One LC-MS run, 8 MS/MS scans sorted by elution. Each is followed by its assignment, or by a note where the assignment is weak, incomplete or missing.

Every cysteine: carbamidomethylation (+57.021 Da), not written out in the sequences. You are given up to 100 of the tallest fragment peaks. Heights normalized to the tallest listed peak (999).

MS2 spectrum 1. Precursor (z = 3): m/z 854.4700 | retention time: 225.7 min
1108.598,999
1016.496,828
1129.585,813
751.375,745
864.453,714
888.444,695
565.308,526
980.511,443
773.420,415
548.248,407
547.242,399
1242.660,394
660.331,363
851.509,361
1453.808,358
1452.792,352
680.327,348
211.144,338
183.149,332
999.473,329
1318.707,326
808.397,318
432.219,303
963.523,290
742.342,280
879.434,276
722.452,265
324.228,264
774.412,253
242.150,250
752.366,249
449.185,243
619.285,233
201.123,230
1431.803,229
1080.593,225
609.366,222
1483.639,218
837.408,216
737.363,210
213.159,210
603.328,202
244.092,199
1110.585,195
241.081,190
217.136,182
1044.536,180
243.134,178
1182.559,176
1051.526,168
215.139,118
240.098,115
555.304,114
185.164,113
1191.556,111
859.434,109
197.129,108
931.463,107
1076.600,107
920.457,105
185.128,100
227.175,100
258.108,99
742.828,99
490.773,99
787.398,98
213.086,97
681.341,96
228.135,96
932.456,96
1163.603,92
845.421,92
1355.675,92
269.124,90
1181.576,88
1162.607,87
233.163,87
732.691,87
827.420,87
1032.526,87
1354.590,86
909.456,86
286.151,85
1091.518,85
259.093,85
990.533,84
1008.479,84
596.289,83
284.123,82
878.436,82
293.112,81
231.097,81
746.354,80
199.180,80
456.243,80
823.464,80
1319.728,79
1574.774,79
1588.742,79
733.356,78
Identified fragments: [(432.219, "y3 +QER"), (547.242, "y4 +D"), (660.331, "y5 +L"), (773.420, "y6 +L"), (888.444, "y7 +D"), (1016.496, "y8 +Q"), (1129.585, "y9 +L"), (1242.660, "y10 +L"), (1452.792, "y12 +PL"), (286.151, "b2 +ER"), (609.366, "b5 +PLL"), (722.452, "b6 +L"), (851.509, "b7 +E"), (490.773, "b8++ +E"), (1108.598, "b9 +Q"), (603.328, "b10++ +P"), (1431.803, "b12 +LL"), (999.473, "y8-NH3"), (1080.593, "y18-H2O++"), (269.124, "b2-NH3"), (963.523, "b8-NH3"), (324.228, "internal PLL"), (548.248, "y4 isotope")]
Best hit: ERPLLLEEQPLLLQDLLDQER isolated at M+1
Assignment confidence: 0.90
PTMs: none
Calculated mass: 2559.3908 Da
Taxon: Homo sapiens

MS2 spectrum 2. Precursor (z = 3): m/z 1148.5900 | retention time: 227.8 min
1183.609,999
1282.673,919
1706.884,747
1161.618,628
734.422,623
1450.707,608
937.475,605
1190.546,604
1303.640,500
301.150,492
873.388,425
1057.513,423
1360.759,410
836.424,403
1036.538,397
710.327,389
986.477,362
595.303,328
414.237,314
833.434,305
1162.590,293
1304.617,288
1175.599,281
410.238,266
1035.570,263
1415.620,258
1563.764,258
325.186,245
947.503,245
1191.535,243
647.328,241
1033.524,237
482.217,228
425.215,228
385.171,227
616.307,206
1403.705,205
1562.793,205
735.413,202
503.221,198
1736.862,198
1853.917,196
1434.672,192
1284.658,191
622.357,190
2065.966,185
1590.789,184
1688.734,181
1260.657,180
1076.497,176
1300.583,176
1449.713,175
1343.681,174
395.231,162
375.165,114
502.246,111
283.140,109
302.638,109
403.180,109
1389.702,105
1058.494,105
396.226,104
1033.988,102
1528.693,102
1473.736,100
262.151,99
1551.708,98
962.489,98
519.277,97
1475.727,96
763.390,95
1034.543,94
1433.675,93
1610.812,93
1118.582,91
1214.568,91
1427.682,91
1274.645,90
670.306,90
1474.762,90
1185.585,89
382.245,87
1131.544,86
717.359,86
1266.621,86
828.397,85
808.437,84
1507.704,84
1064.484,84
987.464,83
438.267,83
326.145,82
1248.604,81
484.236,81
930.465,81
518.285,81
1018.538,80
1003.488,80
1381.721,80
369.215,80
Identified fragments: [(836.424, "y7"), (937.475, "y8 +T"), (1036.538, "y9 +V"), (1183.609, "y10 +F"), (1282.673, "y11 +V"), (1706.884, "y15"), (410.238, "b5"), (734.422, "b8 +PQV"), (1403.705, "b15"), (1736.862, "b18 +SVF"), (1018.538, "y9-H2O"), (1284.658, "b14-H2O"), (1473.736, "b16-NH3"), (382.245, "a5"), (325.186, "internal PQV"), (326.145, "internal PNN"), (396.226, "internal APQV"), (403.180, "internal DTSV"), (425.215, "internal PNNV"), (438.267, "internal QVPL")]
Best hit: GPIAAPQVPLDGADTSVFPNNVVFVTGNYVLDR isolated at M+1
Assignment confidence: 0.80
Other possibilities: something unlisted (confidence 0.20)

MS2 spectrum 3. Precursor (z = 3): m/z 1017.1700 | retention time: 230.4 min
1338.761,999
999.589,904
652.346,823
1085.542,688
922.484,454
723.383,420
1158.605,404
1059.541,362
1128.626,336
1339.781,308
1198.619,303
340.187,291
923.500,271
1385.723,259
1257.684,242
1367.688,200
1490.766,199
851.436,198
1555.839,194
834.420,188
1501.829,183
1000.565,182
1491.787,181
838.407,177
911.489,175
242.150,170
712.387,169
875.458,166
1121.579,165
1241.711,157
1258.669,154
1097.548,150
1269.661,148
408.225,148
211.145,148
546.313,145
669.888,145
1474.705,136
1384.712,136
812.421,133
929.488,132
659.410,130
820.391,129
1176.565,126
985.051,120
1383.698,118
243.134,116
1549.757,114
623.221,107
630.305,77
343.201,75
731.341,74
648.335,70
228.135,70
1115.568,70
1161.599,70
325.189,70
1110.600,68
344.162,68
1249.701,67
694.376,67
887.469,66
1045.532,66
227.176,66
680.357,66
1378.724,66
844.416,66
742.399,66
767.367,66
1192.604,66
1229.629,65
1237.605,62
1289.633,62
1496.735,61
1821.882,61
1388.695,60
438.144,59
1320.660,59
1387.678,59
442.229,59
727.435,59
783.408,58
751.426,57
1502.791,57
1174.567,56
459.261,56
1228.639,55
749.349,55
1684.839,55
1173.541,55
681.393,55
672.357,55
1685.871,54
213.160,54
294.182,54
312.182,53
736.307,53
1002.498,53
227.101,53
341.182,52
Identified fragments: [(294.182, "y2 +FK"), (408.225, "y4 +GG"), (652.346, "y6 +PF"), (723.383, "y7 +A"), (851.436, "y8 +Q"), (922.484, "y9 +A"), (1085.542, "y10 +Y"), (1198.619, "y11 +L"), (1269.661, "y12 +A"), (1383.698, "y13 +N"), (343.201, "b4"), (672.357, "b7 +LES"), (929.488, "b10 +GTV"), (1115.568, "b11 +W"), (1228.639, "b12 +I"), (834.420, "y8-NH3"), (325.189, "b4-H2O"), (812.421, "b9-H2O"), (911.489, "b10-H2O"), (1097.548, "b11-H2O"), (438.144, "internal NCY"), (1384.712, "y13 isotope")]
Best hit: LASALESGTVWINCYNALYAQAPFGGFK isolated at M+1
Assignment confidence: 0.75
Other possibilities: LASALESGTVWIN[+0.9840]CYNALYAQAPFGGFK (confidence 0.05); LASALESGTVWINCYN[+0.9840]ALYAQAPFGGFK (confidence 0.05)
Taxon: Homo sapiens

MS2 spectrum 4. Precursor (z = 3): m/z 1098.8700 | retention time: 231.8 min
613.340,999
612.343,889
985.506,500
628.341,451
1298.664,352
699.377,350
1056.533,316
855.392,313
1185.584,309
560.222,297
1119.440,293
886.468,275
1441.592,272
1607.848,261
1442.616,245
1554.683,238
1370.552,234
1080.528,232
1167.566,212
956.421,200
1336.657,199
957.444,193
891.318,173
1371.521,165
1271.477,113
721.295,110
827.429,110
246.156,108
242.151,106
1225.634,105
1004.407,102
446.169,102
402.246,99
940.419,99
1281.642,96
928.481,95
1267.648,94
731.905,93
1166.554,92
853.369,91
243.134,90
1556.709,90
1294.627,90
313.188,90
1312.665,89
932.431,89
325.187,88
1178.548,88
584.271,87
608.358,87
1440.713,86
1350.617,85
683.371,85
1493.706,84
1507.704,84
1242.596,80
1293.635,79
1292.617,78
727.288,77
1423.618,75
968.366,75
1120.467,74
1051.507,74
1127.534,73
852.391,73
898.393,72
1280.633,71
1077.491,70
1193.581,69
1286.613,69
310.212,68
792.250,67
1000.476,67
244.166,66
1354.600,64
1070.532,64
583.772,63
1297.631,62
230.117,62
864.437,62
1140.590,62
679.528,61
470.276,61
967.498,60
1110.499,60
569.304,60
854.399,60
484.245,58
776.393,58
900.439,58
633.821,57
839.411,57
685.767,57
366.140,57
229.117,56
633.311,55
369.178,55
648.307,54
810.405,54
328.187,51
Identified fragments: [(246.156, "y2 +AR"), (402.246, "y4 +GV"), (628.341, "y6 +PE"), (699.377, "y7 +A"), (827.429, "y8 +Q"), (928.481, "y9 +T"), (985.506, "y10 +G"), (1056.533, "y11 +A"), (1185.584, "y12 +E"), (1298.664, "y13 +L"), (727.288, "b8"), (1271.477, "b13"), (1370.552, "b14 +V"), (1441.592, "b15 +A"), (1554.683, "b16 +L"), (810.405, "y8-NH3"), (967.498, "y10-H2O"), (484.245, "y10-H2O++"), (1167.566, "y12-H2O"), (1281.642, "y13-NH3"), (242.151, "internal AVA"), (313.188, "internal ALQ")]
Best hit: DPGGDGIDWGDDAVALQITVLEAGTQAPEGVAR isolated at M+1
Assignment confidence: 0.90
PTMs: none
Calculated mass: 3292.5848 Da
Taxon: Homo sapiens

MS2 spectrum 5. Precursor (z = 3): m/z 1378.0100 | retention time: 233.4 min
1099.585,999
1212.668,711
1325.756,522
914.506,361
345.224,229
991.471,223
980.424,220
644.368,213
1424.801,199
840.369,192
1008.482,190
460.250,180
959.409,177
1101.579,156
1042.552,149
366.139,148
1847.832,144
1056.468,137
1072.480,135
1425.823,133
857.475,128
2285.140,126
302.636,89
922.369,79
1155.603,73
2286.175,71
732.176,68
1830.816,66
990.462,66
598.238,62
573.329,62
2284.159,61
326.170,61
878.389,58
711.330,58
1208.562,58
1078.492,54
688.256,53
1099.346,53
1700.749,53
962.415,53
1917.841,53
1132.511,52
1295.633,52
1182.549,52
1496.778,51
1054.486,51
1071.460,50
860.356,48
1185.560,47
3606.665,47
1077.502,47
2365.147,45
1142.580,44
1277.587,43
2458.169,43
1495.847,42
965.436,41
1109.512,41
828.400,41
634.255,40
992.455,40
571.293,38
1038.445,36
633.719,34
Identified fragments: [(345.224, "y3 +VAR"), (460.250, "y4 +D"), (573.329, "y5 +L"), (644.368, "y6 +A"), (857.475, "y8 +NV"), (914.506, "y9 +G"), (1042.552, "y10 +Q"), (1099.585, "y11 +G"), (1212.668, "y12 +L"), (1325.756, "y13 +I"), (1424.801, "y14 +V"), (1495.847, "y15 +A"), (2284.159, "y22"), (1142.580, "y22++"), (1008.482, "b9"), (1847.832, "b16"), (878.389, "b8-NH3"), (990.462, "b9-H2O"), (991.471, "b9-NH3"), (1830.816, "b16-NH3"), (326.170, "internal PDL"), (688.256, "internal PDLSCD"), (711.330, "internal PENQEL")]
Best hit: AFVGWYNGLPENQELEPDLSCDTAVILGQGNVALDVAR isolated at M+1
Assignment confidence: 0.75
Other possibilities: AFVGWYNGLPEN[+0.9840]QELEPDLSCDTAVILGQGNVALDVAR (confidence 0.05); AFVGWYNGLPENQ[+0.9840]ELEPDLSCDTAVILGQGNVALDVAR (confidence 0.05); something unlisted (confidence 0.15)
Taxon: Homo sapiens

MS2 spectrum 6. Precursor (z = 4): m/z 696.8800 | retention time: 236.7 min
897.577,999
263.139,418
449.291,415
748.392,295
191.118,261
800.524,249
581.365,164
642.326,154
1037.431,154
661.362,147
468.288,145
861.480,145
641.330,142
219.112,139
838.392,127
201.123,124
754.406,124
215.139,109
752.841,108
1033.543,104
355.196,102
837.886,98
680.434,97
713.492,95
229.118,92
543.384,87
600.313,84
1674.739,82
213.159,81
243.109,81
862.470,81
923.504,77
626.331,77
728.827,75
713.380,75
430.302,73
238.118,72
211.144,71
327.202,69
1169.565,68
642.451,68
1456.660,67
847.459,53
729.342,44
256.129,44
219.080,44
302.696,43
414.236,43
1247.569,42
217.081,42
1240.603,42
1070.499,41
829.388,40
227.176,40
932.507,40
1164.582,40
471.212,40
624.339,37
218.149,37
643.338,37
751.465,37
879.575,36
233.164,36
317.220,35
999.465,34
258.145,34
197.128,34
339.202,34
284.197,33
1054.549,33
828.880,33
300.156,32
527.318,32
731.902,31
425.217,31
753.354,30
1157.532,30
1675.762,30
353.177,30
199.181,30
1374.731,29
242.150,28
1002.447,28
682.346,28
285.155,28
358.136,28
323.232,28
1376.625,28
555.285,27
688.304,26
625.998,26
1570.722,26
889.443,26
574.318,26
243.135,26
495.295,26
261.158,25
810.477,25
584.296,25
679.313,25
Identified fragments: [(218.149, "y2 +AK"), (317.220, "y3 +V"), (430.302, "y4 +I"), (543.384, "y5 +L"), (642.451, "y6 +V"), (713.492, "y7 +A"), (800.524, "y8 +S"), (897.577, "y9 +P"), (449.291, "y9++"), (219.112, "b2 +AF"), (1037.431, "b9"), (1247.569, "b11 +PL"), (752.841, "b13++ +QE"), (837.886, "b15++ +LG"), (201.123, "y2-NH3"), (879.575, "y9-H2O"), (679.313, "b12-H2O++"), (828.880, "b15-H2O++"), (829.388, "b15-NH3++"), (191.118, "a2"), (238.118, "internal PSA-H2O"), (256.129, "internal PSA"), (258.145, "internal SAV"), (284.197, "internal LGL"), (300.156, "internal ELG"), (339.202, "internal PLQ"), (355.196, "internal VPSA"), (581.365, "internal PSAVLI"), (838.392, "b15++ isotope")]
Best hit: AFSEADMERPLQELGLVPSAVLIVAK isolated at M+1
Assignment confidence: 0.80
Other possibilities: AFSEADMERPLQ[+0.9840]ELGLVPSAVLIVAK (confidence 0.10)
Taxon: Homo sapiens

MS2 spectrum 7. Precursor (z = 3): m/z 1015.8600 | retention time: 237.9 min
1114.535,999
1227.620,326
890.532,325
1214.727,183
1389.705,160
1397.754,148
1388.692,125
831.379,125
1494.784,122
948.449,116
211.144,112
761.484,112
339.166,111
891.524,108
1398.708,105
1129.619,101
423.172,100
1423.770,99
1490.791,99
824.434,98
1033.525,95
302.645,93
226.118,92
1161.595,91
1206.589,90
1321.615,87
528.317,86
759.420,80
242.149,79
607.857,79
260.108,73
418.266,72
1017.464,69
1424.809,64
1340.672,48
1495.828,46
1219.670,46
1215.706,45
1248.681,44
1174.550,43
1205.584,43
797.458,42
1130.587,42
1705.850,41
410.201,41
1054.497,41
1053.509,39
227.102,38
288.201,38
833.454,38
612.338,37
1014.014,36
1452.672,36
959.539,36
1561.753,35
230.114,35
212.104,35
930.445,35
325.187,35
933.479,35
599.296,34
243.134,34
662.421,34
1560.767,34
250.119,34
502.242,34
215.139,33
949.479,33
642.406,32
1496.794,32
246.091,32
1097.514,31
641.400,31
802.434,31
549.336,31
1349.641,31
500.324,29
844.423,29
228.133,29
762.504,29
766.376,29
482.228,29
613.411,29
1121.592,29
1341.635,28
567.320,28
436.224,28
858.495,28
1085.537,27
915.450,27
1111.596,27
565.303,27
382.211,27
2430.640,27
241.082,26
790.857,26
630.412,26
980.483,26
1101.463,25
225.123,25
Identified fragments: [(436.224, "y3 +NFR"), (599.296, "y4 +Y"), (831.379, "y6 +TM"), (930.445, "y7 +V"), (1017.464, "y8 +S"), (1114.535, "y9 +P"), (1227.620, "y10 +L"), (211.144, "b2 +LP"), (549.336, "b5 +LPQ"), (662.421, "b6 +L"), (761.484, "b7 +V"), (890.532, "b8 +E"), (1214.727, "b11 +PQV"), (1705.850, "b16"), (1097.514, "y9-NH3"), (325.187, "internal PQV")]
Best hit: LPLPQLVEPQVSTN[+0.9840]MGILPSVTMYNFR
Assignment confidence: 0.65
Other possibilities: LPLPQLVEPQVSTNMGILPSVTMYNFR isolated at M+1 (confidence 0.25); LPLPQLVEPQ[+0.9840]VSTNMGILPSVTMYNFR (confidence 0.10)
Taxon: Homo sapiens

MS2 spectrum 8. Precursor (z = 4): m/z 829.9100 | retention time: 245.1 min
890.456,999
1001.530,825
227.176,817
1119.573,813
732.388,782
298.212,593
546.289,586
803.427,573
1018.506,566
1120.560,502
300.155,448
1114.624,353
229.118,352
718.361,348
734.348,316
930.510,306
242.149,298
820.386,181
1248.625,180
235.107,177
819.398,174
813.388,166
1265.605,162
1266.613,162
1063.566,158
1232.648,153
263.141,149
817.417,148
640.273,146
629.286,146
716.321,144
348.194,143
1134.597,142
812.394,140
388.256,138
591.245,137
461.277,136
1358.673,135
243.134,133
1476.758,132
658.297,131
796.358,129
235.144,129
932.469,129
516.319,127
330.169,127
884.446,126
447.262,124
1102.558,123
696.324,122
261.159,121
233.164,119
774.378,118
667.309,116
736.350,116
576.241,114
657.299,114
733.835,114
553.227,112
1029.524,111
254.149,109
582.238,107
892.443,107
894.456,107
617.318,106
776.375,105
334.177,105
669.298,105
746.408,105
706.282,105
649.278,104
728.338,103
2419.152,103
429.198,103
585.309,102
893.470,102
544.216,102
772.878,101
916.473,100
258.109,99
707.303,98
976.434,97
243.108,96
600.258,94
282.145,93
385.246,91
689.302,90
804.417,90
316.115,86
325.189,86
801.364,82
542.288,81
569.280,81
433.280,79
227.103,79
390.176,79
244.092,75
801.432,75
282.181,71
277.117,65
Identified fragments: [(388.256, "y4"), (516.319, "y5 +Q"), (732.388, "y7 +SE"), (803.427, "y8 +A"), (890.456, "y9 +S"), (1018.506, "y10 +Q"), (1119.573, "y11 +T"), (1232.648, "y12 +L"), (227.176, "b2 +LL"), (298.212, "b3 +A"), (461.277, "b4 +Y"), (746.408, "b7 +VEG"), (893.470, "b8 +F"), (1265.605, "b11 +QED"), (433.280, "a4"), (242.149, "internal GLA"), (330.169, "internal LN[+0.9840]T"), (334.177, "internal AYV"), (348.194, "internal LAY"), (390.176, "internal FNQ"), (447.262, "internal LAYV"), (1266.613, "b11 isotope")]
Best hit: LLAYVEGFQEDLN[+0.9840]TTFNQLTQSASEQGLAK
Assignment confidence: 0.25
Other possibilities: LLAYVEGFQEDLNTTFNQLTQSASEQGLAK isolated at M+1 (confidence 0.25); LLAYVEGFQEDLNTTFN[+0.9840]QLTQSASEQGLAK (confidence 0.20); LLAYVEGFQEDLNTTFNQ[+0.9840]LTQSASEQGLAK (confidence 0.15)
Taxon: Homo sapiens

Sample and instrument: Sample from Homo sapiens. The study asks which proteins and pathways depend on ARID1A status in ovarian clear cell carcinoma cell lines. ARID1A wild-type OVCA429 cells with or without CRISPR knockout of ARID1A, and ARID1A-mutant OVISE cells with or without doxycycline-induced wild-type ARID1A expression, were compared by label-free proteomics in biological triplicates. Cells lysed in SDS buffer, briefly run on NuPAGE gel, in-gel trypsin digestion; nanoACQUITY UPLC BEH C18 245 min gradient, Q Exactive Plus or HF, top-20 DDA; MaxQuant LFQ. Recorded for this sample: strain: OVISE; material: cultured cells; genotype: ARID1A mutant with tet-inducible wild-type ARID1A; treatment: vehicle (DMSO); time: 96 h; medium: RPMI 1640 with 10% fetal calf serum. Proteins were subjected to digestion with trypsin. Fragmentation = HCD.